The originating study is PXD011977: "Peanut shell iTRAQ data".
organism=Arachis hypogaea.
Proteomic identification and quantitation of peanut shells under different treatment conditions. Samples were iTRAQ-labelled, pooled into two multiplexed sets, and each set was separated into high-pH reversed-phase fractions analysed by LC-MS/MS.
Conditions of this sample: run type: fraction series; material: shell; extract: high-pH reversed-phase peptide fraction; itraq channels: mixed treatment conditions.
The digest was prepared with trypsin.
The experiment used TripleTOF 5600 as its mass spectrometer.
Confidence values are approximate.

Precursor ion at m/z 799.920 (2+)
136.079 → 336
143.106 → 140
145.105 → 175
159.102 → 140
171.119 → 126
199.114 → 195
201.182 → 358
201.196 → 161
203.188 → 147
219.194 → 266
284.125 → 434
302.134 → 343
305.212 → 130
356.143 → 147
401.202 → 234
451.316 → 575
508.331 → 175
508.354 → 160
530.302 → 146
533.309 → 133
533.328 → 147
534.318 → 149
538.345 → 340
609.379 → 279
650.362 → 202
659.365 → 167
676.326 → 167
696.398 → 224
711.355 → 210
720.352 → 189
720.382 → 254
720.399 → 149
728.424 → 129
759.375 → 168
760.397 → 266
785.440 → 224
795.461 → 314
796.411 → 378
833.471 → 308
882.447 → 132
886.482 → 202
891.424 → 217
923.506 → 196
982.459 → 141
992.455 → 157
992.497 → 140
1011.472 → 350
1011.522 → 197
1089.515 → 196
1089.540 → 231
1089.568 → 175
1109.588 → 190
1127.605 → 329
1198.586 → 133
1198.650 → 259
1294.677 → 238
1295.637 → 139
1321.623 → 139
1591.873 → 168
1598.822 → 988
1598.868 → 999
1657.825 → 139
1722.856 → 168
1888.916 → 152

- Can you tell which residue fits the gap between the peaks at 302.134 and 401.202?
  The gap amounts to 99.068; the matching residue is valine (V) at residue mass 99.068.

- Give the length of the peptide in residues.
  12 residues in total.

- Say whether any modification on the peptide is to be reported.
  Yes, this peptide has an iTRAQ 8-plex tag on K12.

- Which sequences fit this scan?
  DSVVAGFQWASK(+304.21)
Chance of being right: 99%

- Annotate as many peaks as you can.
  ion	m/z
b3-H2O	284.125
b3	302.134
cleaved tag	305.212
b4	401.202
y1	451.316
y2	538.345
y3	609.379
b7	676.326
y4	795.461
y5	923.506
y7-H2O	1109.588
y7	1127.605
y8	1198.650

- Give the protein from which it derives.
  Tr-type G domain-containing protein (Ahy_B08g091358, A0A444Y212), residues 791 to 802 (other genes whose proteins hold it: 5).

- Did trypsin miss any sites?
  Zero missed sites.

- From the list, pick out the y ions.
  y1, y2, y3, y4, y5, y7 and y8.

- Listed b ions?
  b3, b4 and b7.